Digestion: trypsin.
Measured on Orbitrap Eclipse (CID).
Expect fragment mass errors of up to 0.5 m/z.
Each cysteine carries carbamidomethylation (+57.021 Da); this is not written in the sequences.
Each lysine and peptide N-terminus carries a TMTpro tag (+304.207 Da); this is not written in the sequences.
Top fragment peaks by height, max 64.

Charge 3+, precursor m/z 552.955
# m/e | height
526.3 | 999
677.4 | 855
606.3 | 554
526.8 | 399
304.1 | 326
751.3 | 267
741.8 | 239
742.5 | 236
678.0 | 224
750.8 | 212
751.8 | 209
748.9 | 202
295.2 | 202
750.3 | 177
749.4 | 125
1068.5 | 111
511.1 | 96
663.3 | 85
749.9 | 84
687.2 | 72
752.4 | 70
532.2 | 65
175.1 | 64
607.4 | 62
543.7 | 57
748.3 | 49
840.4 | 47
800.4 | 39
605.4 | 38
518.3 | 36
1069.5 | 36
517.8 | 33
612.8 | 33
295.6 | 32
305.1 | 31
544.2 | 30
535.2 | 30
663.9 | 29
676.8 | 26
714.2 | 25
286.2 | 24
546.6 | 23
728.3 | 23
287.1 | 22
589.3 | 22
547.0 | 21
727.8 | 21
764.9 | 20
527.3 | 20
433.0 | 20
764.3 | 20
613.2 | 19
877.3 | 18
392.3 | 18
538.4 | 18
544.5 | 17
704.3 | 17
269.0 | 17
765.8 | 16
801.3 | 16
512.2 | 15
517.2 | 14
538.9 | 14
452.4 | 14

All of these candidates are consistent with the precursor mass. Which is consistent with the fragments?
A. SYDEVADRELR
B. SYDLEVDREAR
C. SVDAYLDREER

Option C. The b and y ions that match come to 4 for A, 3 for B and 14 for C.

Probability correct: 0.99
Assignments: 526.3 y8++, 677.4 b4 or b9++, 606.3 b3, 304.1 y2, 741.8 b10++, 295.2 y4++, 1068.5 b7, 175.1 y1, 607.4 b3 iso1, 840.4 b5, 1069.5 b7 iso1, 612.8 b8++, 589.3 y4, 392.3 b1, 704.3 y5